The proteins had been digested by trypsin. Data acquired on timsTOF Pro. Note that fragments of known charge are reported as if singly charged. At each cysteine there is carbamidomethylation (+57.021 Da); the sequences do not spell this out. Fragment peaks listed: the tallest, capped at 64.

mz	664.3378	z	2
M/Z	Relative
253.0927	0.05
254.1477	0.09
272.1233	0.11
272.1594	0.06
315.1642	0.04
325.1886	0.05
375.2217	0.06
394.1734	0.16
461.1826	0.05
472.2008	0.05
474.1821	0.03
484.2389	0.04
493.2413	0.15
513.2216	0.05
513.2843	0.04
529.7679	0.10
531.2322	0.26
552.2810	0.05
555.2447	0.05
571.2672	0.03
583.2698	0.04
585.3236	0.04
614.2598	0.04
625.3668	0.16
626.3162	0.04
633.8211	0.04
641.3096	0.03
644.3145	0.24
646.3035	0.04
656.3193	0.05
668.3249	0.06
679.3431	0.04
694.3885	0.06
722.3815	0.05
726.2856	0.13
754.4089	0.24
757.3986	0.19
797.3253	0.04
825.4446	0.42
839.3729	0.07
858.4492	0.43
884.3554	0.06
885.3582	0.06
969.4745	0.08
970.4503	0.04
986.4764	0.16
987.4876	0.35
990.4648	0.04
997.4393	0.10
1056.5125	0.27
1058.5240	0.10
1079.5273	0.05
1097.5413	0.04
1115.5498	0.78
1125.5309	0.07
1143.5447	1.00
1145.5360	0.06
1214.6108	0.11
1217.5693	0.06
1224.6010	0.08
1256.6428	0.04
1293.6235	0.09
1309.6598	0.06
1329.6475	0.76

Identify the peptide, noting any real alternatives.
AISACAELHDLK (99%)

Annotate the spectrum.
- 375.22: y3
- 625.37: y5
- 754.41: y6
- 825.44: y7
- 493.24: y8^2
- 1056.51: y9
- 1143.54: y10
- 272.16: b3
- 484.24: y8-18^2
- 1125.53: y10-18
- 254.15: b3-18
- 325.19: b4-18

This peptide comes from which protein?
Paladin (Pald1, P70261), residues 381 to 392.